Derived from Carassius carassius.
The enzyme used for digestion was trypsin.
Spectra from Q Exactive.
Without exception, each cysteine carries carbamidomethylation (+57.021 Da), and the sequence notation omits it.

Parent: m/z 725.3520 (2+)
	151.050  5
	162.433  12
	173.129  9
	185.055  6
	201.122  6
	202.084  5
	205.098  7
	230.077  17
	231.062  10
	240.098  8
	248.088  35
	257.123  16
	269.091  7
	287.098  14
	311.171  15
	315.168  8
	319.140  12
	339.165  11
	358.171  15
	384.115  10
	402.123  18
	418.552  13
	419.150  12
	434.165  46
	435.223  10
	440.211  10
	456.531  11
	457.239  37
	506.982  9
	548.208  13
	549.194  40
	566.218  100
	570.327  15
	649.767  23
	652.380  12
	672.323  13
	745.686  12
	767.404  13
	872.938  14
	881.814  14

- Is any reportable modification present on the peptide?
  The answer is no.

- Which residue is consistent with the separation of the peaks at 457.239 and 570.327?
  The spacing comes out at 113.088. That corresponds to leucine or isoleucine (L/I), residue mass 113.084.

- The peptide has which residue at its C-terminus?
  Asparagine [N].

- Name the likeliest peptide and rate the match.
  VTQQLNTVFGNDN
Confidence: very strong
Could also be: none in contention

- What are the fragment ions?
  y5 at 566.218, internal-FGND at 434.165, y5-NH3 at 549.194, b4 at 457.239, y2 at 248.088, y4-NH3 at 402.123, y2-H2O at 230.077, internal-QQ at 257.123, internal-TQQ at 358.171, b5 at 570.327, b3-H2O at 311.171, internal-GND at 287.098, b7-H2O at 767.404, y5-H2O at 548.208, y4 at 419.150, internal-FGN at 319.140, b4-NH3 at 440.211, y2-NH3 at 231.062, a2 at 173.129, internal-FG at 205.098, b2 at 201.122

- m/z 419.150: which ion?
  The peak at m/z 419.150 is assigned to y4, which represents the last 4 residues (GNDN), charge 1+.